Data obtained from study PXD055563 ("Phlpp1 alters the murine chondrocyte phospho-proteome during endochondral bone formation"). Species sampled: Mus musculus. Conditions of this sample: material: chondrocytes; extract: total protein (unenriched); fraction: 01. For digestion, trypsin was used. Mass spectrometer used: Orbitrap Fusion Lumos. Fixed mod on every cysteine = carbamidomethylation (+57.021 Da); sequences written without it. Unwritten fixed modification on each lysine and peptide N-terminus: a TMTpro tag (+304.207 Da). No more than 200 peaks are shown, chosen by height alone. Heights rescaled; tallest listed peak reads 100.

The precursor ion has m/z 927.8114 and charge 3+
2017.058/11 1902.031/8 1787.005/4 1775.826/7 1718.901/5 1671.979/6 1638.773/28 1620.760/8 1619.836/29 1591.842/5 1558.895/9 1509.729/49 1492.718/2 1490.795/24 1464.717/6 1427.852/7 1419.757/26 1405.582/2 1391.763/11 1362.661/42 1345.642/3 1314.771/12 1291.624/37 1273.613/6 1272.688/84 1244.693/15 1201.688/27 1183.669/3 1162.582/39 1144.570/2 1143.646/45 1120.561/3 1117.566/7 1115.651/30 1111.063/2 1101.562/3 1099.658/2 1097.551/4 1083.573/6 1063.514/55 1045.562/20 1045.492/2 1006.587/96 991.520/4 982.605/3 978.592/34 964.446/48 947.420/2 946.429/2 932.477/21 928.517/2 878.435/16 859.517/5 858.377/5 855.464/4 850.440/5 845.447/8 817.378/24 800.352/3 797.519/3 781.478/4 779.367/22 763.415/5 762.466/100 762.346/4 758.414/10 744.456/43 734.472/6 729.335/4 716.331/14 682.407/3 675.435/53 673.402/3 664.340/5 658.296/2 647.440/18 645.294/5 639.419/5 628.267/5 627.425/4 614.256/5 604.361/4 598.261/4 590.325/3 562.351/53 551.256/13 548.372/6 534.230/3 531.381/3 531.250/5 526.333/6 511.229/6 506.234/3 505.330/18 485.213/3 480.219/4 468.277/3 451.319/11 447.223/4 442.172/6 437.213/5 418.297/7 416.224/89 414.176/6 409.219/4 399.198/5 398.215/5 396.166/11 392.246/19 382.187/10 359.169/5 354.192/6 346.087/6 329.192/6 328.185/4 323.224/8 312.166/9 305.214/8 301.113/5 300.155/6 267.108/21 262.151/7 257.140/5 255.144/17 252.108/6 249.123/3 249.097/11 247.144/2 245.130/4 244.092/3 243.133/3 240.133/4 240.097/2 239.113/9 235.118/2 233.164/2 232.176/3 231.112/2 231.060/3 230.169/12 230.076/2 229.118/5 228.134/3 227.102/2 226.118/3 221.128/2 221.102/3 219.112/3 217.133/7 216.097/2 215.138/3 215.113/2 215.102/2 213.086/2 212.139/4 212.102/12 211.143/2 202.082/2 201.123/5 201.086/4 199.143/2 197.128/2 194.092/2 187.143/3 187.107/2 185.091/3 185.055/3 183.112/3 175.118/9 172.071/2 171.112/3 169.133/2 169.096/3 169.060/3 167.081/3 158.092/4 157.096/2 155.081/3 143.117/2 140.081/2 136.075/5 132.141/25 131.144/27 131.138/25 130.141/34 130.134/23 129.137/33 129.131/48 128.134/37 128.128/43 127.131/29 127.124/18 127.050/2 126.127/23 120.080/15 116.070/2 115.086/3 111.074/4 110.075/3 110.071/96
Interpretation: SLGISPFHEFAEVVFTANDSGPR, confident
Modifications: only the fixed ones
Elemental formula: C120[13C]7H190N30[15N]2O38
Calculated mass: 2780.4094 Da
Matched intensity: 79%
Cleavages seen: 21 of 22
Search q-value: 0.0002
Assigned peaks: 762.466 -> b(5), 110.071 -> imm. H, 1006.587 -> b(7), 416.224 -> y(4), 1272.688 -> b(9), 1063.514 -> y(10), 562.351 -> b(3), 675.435 -> b(4), 1509.729 -> y(14), 129.131 -> tag reporter, 964.446 -> y(9), 1143.646 -> b(8), 128.128 -> tag reporter, 744.456 -> b(5)-H2O, 1362.661 -> y(13), 1162.582 -> y(11), 128.134 -> tag reporter, 1291.624 -> y(12), 978.592 -> a(7), 130.141 -> tag reporter, 129.137 -> tag reporter, 1115.651 -> a(8), 1619.836 -> b(12), 127.131 -> tag reporter, 1638.773 -> y(15), 131.144 -> tag reporter, 1419.757 -> b(10), 132.141 -> tag reporter, 131.138 -> tag reporter, 817.378 -> y(8), 1490.795 -> b(11), 126.127 -> tag reporter, 130.134 -> tag reporter, 267.108 -> int(HE), 392.246 -> b(1), 647.440 -> a(4), 505.330 -> b(2), 127.124 -> tag reporter, 255.144 -> y(2)-NH3, 120.080 -> imm. F, 1244.693 -> a(9), 716.331 -> y(7), 396.166 -> int(FHE-H2O), 249.097 -> int(HE-H2O), 1391.763 -> a(10), 382.187 -> int(PFH), 239.113 -> int(HE-CO), 312.166 -> y(3)-NH3, 175.118 -> y(1), 1620.760 -> y(15)-H2O, 305.214 -> intact tag, 1775.826 -> y(16), 1117.566 -> b(18)-NH3²⁺, 217.133 -> int(PF-CO), 414.176 -> int(FHE), 511.229 -> int(PFHE), 734.472 -> a(5), 1273.613 -> y(12)-H2O, 329.192 -> y(3), 300.155 -> int(AEV), 859.517 -> b(6), 398.215 -> y(4)-H2O, 399.198 -> y(4)-NH3, 628.267 -> y(6)-NH3, 531.250 -> y(5), 201.123 -> int(IS), 301.113 -> int(AND), 645.294 -> y(6), 1591.842 -> a(12), 229.118 -> int(EV), 1718.901 -> b(13), 729.335 -> int(PFHEFA), 158.092 -> y(1)-NH3, 201.086 -> int(AE), 328.185 -> int(EVV), 447.223 -> int(FAEV), 111.074 -> imm. H iso1, 245.130 -> int(PF), 249.123 -> int(FT), 167.081 -> int(SP-H2O), 1345.642 -> y(13)-NH3, 219.112 -> int(FA), 800.352 -> y(8)-NH3, 485.213 -> int(HEFA), 185.091 -> int(SP), 183.112 -> int(IS-H2O), 171.112 -> int(LG), 155.081 -> int(GP), 230.076 -> int(ND), 947.420 -> y(9)-NH3, 231.112 -> int(FT-H2O), 658.296 -> int(PFHEF), 157.096 -> int(SP-CO), 221.128 -> int(FT-CO), 202.082 -> int(ND-CO), 143.117 -> int(LG-CO), 247.144 -> int(VF), 1144.570 -> y(11)-H2O, 946.429 -> y(9)-H2O, 199.143 -> int(VV)